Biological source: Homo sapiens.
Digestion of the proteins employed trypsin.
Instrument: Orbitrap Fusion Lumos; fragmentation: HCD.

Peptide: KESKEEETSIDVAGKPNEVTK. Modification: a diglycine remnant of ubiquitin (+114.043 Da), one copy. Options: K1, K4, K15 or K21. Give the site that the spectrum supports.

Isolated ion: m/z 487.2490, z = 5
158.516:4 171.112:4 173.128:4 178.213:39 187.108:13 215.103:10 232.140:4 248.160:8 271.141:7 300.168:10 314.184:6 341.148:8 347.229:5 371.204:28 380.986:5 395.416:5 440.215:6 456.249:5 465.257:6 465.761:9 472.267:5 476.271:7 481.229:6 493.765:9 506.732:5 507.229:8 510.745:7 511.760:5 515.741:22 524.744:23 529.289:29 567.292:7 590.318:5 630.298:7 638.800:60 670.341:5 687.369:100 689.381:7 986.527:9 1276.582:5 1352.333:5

The site turns out to be K15: KESKEEETSIDVAGK(gg)PNEVTK. It is K15, and not K21, that fits y2 at 248.160, y4 at 476.271 and y6 at 687.369. Localization to K15 is in line with b9(2+) at 524.744, y9(2+) at 529.289 and b11(2+) at 638.800; localization to K4 is not. Modification at K15 explains b9(2+) at 524.744, y9(2+) at 529.289 and b11(2+) at 638.800; modification at K1 does not.

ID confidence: 0.99
Fragment matches: 687.369 y6 | 638.800 b11(2+) | 529.289 y9(2+) | 371.204 internal-AGK(gg) | 524.744 b9(2+) | 515.741 b9-H2O(2+) | 187.108 internal-DV-CO | 300.168 internal-GK(gg) | 215.103 internal-DV | 493.765 y8(2+) | 986.527 y8 | 248.160 y2 | 341.148 internal-PNE | 476.271 y4 | 465.257 y7(2+) | 440.215 internal-PNEV | 481.229 b8(2+) | 670.341 y6-NH3 | 590.318 y5 | 456.249 b4-NH3 | 347.229 y3 | 1276.582 b11 | 171.112 internal-VA